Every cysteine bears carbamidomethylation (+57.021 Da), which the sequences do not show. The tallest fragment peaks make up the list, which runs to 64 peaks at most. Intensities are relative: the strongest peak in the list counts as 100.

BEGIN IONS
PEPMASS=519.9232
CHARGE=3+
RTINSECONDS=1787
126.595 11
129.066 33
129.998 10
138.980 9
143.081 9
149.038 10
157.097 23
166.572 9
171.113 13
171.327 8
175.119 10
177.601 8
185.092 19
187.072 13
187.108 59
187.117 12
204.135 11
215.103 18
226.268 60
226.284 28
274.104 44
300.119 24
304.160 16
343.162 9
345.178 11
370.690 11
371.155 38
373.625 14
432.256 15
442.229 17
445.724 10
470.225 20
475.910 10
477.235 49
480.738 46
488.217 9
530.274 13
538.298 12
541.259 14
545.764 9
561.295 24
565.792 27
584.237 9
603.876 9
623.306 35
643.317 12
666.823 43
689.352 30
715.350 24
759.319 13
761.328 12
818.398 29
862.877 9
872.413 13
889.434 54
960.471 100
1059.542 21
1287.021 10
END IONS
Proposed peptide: GAPSDAVAAEQEKER
Confidence: almost certain, 99%
Competing matches: nothing close
Elemental formula: C63H104N20O26
Calculated monoisotopic mass: 1556.7431 Da
Error: +3.0 ppm
Matched intensity: 65%
Backbone bonds with an ion: 13 of 14
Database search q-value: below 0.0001
Organism: Chlamydomonas reinhardtii
Precursor neutral mass: 1556.748 Da
Stretches of unproven order: G1-A2
Peak annotations: 175.119 y1 +R, 304.160 y2 +E, 432.256 y3 +K, 561.295 y4 +E, 689.352 y5 +Q, 345.178 y5^2, 818.398 y6 +E, 889.434 y7 +A, 960.471 y8 +A, 480.738 y8^2, 1059.542 y9 +V, 530.274 y9^2, 565.792 y10^2 +A, 623.306 y11^2 +D, 666.823 y12^2 +S, 715.350 y13^2 +P, 477.235 y13^3, 129.066 b2 +GA, 872.413 y7-NH3, 143.081 int. AA, 157.097 int. PS-CO, 171.113 int. AV, 185.092 int. PS, 187.072 int. DA, 274.104 int. SDA, 300.119 int. PSD, 371.155 int. APSD, 470.225 int. PSDAV, 541.259 int. PSDAVA

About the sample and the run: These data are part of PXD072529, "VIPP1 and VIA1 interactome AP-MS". The study's record names Synechocystis sp. PCC 6803 and Chlamydomonas reinhardtii. Sample details: extract: co-immunoprecipitation eluate, in-gel trypsin digest. Digestion was done with trypsin. The fragments were produced by HCD.